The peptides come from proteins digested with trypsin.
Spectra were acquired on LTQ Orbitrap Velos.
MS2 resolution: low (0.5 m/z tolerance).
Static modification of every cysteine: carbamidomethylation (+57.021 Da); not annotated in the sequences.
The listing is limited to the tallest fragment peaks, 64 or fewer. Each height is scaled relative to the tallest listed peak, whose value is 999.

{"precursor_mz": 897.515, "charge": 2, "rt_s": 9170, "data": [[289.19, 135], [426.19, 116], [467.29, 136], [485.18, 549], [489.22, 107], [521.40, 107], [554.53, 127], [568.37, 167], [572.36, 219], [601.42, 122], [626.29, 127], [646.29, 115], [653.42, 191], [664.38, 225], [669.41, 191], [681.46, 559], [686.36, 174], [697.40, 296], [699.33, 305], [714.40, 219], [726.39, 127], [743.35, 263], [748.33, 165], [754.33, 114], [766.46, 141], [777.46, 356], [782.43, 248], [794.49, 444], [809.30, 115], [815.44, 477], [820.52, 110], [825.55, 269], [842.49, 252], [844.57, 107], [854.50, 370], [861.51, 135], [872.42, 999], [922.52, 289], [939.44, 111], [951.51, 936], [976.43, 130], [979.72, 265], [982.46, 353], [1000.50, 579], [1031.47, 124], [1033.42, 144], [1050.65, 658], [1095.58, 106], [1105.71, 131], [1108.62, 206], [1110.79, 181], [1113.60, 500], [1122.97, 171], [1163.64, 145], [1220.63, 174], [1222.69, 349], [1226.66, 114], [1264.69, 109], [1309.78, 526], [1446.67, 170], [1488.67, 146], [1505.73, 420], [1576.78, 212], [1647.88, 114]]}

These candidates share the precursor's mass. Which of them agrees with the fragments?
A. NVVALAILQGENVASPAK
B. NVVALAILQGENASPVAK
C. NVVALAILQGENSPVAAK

Choice C (NVVALAILQGENSPVAAK).

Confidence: high, 99%
Annotation:
289.19 y3
467.29 y5-H2O
485.18 y5
568.37 b6
572.36 y6
653.42 a7
664.38 b7-NH3
669.41 y7-NH3
681.46 b7
686.36 y7
766.46 a8
777.46 b8-NH3
794.49 b8
815.44 y8
872.42 y9
922.52 b9
979.72 b10
1000.50 y10
1095.58 y11-H2O
1108.62 b11
1113.60 y11
1222.69 b12
1226.66 y12
1309.78 b13
1505.73 b15
1576.78 b16
1647.88 b17